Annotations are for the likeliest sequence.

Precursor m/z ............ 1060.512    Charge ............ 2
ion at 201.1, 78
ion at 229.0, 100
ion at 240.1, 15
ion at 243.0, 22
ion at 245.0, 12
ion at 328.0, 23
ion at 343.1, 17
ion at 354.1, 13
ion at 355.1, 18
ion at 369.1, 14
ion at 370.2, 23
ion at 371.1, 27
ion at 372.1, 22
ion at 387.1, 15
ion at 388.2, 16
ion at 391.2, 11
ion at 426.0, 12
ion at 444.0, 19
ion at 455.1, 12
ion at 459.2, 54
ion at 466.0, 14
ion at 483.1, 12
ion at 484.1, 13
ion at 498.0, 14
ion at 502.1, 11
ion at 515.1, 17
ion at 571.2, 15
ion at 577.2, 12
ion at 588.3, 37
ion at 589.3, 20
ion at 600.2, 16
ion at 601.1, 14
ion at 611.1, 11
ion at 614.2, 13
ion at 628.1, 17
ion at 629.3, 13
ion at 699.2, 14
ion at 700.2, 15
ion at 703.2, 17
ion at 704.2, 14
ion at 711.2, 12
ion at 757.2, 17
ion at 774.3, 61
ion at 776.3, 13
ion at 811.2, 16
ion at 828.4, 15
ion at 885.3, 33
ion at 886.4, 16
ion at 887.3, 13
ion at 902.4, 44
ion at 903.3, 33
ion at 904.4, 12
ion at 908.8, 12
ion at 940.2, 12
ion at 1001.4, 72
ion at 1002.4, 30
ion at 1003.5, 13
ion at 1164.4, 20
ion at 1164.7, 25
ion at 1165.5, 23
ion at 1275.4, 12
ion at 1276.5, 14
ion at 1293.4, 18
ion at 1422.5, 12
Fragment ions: 229.0 b2+; 201.1 a2+; 1001.4 y9+; 774.3 y7+; 459.2 y4+; 902.4 y8+; 588.3 y5+; 885.3 y8-NH3+; 1002.4 y9+ isotope; 371.1 y3-NH3+; 328.0 b3+; 370.2 y3-H2O+; 1164.4 y10+; 703.2 y6+; 886.4 y8-NH3+ isotope; 388.2 y3+; 811.2 b7-NH3+; 571.2 b5+; 828.4 b7+; 699.2 b6+; 711.2 y12++
Putative peptide: DIVENQEQYVQADEAQIK (almost certain)
Theoretical neutral mass: 2119.0069 Da | Bond coverage: 13 of 17 | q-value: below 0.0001 | Organism: Trichodesmium erythraeum | Measured neutral mass: 2119.009 Da

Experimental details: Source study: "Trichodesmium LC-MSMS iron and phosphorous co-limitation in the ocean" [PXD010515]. Species of origin: Trichodesmium erythraeum IMS101. Experimental condition: strain: IMS101. Protein cleavage by trypsin. The data come from Orbitrap Fusion. MS2 resolution: low (0.5 m/z tolerance).